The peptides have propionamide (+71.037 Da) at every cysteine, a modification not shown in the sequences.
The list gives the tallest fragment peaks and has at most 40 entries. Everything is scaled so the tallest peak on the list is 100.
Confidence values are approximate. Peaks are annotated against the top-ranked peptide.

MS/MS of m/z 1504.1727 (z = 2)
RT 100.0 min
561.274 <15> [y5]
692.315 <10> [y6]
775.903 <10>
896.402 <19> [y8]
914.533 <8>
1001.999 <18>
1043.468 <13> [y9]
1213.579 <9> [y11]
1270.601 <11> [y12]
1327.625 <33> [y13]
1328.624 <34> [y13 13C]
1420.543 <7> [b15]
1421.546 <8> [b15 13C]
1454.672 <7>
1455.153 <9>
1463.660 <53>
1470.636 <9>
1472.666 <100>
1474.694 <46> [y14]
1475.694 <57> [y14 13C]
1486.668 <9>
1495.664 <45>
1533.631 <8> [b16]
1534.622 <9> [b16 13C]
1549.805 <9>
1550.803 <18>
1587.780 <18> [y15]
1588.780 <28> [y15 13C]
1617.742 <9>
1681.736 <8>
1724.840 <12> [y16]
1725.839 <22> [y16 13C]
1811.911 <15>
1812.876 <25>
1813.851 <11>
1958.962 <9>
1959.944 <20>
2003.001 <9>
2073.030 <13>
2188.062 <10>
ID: EGSGGGGGM[+15.9949]DDIFSHIFGGGLFGFMGNQSR - strong, 90%
Modifications: oxidation on M9
Calculated mass: 3006.3025 Da
Mass error: +9.4 ppm
Bonds covered: 10 of 29
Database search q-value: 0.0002
Species: Homo sapiens
Neutral mass: 3006.331 Da
Order not fixed by the main ion series: E1-S14, G20-L21, G23-F24, G26-R30

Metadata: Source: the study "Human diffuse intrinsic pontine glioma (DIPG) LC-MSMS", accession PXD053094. organism=Homo sapiens. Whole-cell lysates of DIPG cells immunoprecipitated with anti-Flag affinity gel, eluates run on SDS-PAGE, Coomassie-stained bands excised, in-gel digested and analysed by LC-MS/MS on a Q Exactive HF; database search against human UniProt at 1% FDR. The sample: material: anti-Flag immunoprecipitate from whole-cell lysate; extract: Flag affinity pull-down, SDS-PAGE gel bands. Enzyme used for proteolysis: trypsin. For these measurements the instrument was Q Exactive HF and fragmentation was done by HCD.